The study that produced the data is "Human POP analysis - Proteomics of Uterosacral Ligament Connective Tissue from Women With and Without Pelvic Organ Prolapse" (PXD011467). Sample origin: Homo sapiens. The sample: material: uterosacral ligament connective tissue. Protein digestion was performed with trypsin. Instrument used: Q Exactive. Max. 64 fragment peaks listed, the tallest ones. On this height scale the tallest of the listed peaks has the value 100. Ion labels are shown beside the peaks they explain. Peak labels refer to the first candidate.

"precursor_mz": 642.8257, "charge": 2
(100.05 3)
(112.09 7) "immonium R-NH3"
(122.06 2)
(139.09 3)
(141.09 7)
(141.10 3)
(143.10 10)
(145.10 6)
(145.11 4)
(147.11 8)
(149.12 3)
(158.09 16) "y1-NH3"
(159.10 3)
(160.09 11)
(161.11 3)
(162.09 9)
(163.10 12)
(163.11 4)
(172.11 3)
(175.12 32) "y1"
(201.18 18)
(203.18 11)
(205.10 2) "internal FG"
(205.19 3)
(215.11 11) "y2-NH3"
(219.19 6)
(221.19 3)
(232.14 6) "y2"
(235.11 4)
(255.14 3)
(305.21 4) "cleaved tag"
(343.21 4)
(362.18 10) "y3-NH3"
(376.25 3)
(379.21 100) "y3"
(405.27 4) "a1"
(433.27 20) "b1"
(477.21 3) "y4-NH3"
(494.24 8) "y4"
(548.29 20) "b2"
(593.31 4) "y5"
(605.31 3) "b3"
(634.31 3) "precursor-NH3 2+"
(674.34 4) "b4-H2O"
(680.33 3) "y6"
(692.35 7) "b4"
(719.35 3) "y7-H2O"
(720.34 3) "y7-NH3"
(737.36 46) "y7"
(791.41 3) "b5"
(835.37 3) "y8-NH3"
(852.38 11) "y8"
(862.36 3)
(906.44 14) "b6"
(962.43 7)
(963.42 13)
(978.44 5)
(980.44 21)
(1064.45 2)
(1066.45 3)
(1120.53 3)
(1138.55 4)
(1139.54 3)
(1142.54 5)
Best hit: [iTRAQ8plex]-QDGSVDFGR
P(correct): 99%
Modified residues: an iTRAQ 8-plex tag on the N-terminus
Elemental formula: C47[13C]7H85N16[15N]O19
Theoretical neutral mass: 1283.6413 Da
Error: -3.5 ppm
Matched intensity: 61%
Cleavages seen: 8 of 8
Protein's organism: Homo sapiens